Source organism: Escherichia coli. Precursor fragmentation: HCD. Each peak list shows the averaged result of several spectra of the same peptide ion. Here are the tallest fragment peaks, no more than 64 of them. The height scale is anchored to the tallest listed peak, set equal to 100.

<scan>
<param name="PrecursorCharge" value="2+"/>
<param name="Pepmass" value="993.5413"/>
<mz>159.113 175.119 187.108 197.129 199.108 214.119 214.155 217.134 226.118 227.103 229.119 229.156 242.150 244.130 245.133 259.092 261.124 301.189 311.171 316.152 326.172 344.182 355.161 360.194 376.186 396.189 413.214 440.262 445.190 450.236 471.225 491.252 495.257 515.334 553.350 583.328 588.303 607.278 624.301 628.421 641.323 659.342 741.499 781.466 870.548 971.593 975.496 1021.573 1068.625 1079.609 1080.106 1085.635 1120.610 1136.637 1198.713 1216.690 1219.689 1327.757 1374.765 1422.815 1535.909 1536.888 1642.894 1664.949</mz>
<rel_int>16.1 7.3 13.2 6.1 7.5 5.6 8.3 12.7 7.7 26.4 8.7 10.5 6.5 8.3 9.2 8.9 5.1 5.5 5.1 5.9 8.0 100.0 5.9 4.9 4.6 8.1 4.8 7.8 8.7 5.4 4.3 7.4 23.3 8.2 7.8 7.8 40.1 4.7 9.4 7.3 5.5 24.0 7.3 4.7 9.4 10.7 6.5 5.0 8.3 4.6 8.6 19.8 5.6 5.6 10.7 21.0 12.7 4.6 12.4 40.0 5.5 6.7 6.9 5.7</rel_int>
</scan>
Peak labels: 175.119: y1+; 515.334: y4+; 628.421: y5+; 741.499: y6+; 870.548: y7+; 971.593: y8+; 1085.635: y9+; 1198.713: y10+; 1327.757: y11+; 1642.894: y14+; 344.182: b2+; 659.342: b5+; 1068.625: y9-NH3+; 326.172: b2-H2O+; 413.214: b3-H2O+; 641.323: b5-H2O+; 316.152: int(SVE); 445.190: int(SVEE)
Match: EK[hydroxyisobutyryl]SVEELNTELLNLLR
Reliability: 99%
Could also be: none in contention
Mods: hydroxyisobutyrylation on K2 | Calculated mass: 1985.0681 Da | Intensity explained: 36% | Bond coverage: 10 of 15 | Protein: Large ribosomal subunit protein uL29 (rpmC, P0A7M6) | Order taken from the database: E1-K2, S3-E5, N13-L15